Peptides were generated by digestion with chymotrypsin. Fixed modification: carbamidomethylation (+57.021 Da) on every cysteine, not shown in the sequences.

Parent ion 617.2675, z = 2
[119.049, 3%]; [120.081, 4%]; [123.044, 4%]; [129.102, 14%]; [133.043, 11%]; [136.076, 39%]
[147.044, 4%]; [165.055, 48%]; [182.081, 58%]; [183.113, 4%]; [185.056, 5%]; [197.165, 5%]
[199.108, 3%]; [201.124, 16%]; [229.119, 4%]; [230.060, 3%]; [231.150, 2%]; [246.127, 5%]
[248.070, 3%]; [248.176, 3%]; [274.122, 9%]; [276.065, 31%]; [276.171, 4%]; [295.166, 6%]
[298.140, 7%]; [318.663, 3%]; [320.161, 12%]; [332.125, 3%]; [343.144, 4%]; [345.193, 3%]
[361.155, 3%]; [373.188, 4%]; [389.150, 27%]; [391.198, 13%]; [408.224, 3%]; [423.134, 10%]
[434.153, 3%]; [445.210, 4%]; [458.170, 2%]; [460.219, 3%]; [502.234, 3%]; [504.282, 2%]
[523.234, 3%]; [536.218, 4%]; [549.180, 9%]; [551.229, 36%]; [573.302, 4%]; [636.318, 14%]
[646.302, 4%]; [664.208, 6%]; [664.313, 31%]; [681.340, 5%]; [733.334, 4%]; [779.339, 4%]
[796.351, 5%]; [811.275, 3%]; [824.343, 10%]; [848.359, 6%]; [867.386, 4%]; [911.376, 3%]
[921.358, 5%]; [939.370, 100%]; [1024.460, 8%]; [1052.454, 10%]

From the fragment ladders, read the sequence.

Neutral precursor mass: 1232.520 Da, from m/z 617.2675 at charge 2+.

b series, reading in from the N-terminus, initial value a proton (1.007):
b2 276.171: +275.164 = a gap consistent with F + K
b3 391.198: +115.027 = D
b4 551.229: +160.031 = C(+57.02)
b5 664.313: +113.084 = L/I
b6 824.343: +160.030 = C(+57.02)
b7 939.370: +115.027 = D
b8 1052.454: +113.084 = L/I
Gap between the last b ion and the whole peptide (MH+, less water): 163.06 = Y

The steps fix <275.164>DCLCDLY, where a mass stands for residues that they leave open. Each L may be isoleucine.

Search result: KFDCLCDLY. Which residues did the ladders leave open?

The gap of 275.164 is KF, calculated 275.163.
Total: 1232.521 Da calculated, 1232.520 Da from the precursor.

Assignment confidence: 99%
Fragment ions: imm(F) (120.081), imm(C(cam)) (133.043), imm(Y) (136.076), y(1) (182.081), internal DL-CO (201.124), internal DL (229.119), internal CL-CO (246.127), internal DC-CO (248.070), a(2) (248.176), internal CL (274.122), internal DC (276.065), b(2) (276.171), y(2) (295.166), b(3)-H2O (373.188), internal DCL (389.150), b(3) (391.198), internal FDC (423.134), internal CLC (434.153), internal LCDL (502.234), a(4) (523.234), internal FDCL (536.218), internal DCLC (549.180), b(4) (551.229), a(5) (636.318), b(5)-H2O (646.302), b(5) (664.313), a(6) (796.351), b(6) (824.343), a(7) (911.376), b(7)-H2O (921.358), b(7) (939.370), a(8) (1024.460), b(8) (1052.454)